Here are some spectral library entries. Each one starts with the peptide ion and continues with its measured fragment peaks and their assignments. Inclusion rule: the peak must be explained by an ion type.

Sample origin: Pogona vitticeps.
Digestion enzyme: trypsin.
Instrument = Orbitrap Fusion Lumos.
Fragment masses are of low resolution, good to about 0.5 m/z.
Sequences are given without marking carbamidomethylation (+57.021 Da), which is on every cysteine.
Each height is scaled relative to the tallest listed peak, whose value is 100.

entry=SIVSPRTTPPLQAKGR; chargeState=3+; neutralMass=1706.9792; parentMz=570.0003
#, m/e, Int. (%), Ion
1, 173.3, 19, a2
2, 201.3, 8, b2
3, 431.5, 6, y4
4, 434.0, 12, y8++
5, 503.7, 11, y14+++
6, 559.5, 11, y5
7, 564.3, 21, precursor-H2O+++
8, 661.5, 12, y12++
9, 672.6, 7, y6
10, 705.1, 36, y13++
11, 745.8, 7, y14-H2O++
12, 754.7, 100, y14++
13, 769.5, 10, y7
14, 842.5, 13, b8
15, 866.6, 4, y8
16, 1149.7, 4, b11
Probability correct: 0.99

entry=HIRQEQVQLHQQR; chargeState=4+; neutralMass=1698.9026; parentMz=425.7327
#, m/e, Int. (%), Ion
1, 175.3, 17, y1
2, 223.3, 14, a2
3, 284.9, 30, y4++
4, 303.3, 20, y2
5, 341.4, 15, y5++
6, 396.7, 63, b6++
7, 431.3, 88, y3
8, 446.4, 52, b7++
9, 454.8, 27, y7++
10, 484.2, 40, y11+++
11, 501.5, 15, b8-H2O++
12, 510.5, 100, b8++
13, 521.8, 81, y12+++
14, 567.0, 20, b9++
15, 568.3, 59, y4
16, 681.4, 25, y5
17, 792.5, 18, b6
18, 891.5, 18, b7
Probability correct: 0.99